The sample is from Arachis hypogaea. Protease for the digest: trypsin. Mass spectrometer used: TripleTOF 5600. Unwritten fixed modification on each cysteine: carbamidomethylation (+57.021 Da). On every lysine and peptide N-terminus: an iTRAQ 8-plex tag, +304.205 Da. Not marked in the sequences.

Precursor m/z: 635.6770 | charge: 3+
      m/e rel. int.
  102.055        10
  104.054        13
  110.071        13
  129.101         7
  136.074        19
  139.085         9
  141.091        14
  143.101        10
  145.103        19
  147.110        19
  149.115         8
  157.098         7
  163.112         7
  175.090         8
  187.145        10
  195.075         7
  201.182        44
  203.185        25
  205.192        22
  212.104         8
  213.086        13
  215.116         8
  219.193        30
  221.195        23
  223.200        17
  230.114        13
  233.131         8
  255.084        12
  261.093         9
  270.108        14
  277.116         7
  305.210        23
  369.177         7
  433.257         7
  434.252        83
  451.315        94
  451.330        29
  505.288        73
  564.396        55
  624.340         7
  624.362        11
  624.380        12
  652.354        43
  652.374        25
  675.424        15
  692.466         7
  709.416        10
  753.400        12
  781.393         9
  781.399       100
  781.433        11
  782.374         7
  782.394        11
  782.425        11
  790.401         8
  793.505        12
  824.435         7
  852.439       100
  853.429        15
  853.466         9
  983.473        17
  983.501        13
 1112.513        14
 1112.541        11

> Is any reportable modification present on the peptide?
None to report.

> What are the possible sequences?
EAFEAMETQLK
Certainty: almost certain
Not ruled out: none close

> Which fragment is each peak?
imm E (102.055), imm M (104.054), int. TQ (230.114), int. FE (277.116), tag ion (305.210), b1 (434.252), y1 (451.315), b2 (505.288), y2 (564.396), a3 (624.362), b3 (652.354), y3-NH3 (675.424), a4 (753.400), b4 (781.399), y4 (793.505), a5 (824.435), b5 (852.439), b6 (983.473), b7 (1112.513)

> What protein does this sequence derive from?
ATP synthase 24 kDa subunit, mitochondrial (Ahy_B03g063526, A0A444ZXJ8), residues 210 to 220.